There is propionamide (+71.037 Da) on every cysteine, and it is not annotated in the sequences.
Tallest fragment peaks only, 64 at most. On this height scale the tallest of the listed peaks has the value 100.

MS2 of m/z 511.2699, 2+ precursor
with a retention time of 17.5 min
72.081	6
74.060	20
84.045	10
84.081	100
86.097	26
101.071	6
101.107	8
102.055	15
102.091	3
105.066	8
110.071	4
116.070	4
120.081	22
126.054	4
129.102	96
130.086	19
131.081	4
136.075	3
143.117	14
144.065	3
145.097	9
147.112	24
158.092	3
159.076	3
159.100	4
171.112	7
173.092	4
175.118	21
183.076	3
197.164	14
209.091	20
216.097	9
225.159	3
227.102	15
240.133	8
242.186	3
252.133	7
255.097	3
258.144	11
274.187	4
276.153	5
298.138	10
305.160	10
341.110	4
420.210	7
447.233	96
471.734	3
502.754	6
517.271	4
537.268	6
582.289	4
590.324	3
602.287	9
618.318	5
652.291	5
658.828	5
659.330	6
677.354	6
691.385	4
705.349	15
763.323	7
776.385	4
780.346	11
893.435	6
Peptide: KIQDNFEK (very high, 99%)
Modified residues: none; Backbone bonds with an ion: 6 of 7; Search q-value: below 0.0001; Source protein: Glycogen debranching enzyme (AGL, P35573); Location: 1330-1337; Protein's organism: Homo sapiens
Interpreted peaks:
y1 +K	147.112
y2 +E	276.153
y4 +NF	537.268
y5 +D	652.291
y6 +Q	780.346
y7 +I	893.435
b2 +KI	242.186
y1-H2O	129.102
y1-NH3	130.086
y2-H2O	258.144
y6-NH3	763.323
b2-NH3	225.159
b5-NH3	582.289
a1	101.107
prec-NH3^2	502.754
immonium E-H2O	84.045
immonium K-NH3	84.081
immonium L/I	86.097
immonium Q	101.071
immonium E	102.055
immonium F	120.081

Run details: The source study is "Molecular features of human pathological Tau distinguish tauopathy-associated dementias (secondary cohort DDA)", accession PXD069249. The sample was sourced from Homo sapiens. Experimental condition: material: brain tissue, Brodmann area 39; extract: sarkosyl-insoluble fraction; clinical group: corticobasal degeneration. Protein cleavage by trypsin. The mass spectrometer used was Q Exactive HF, with HCD as the fragmentation method.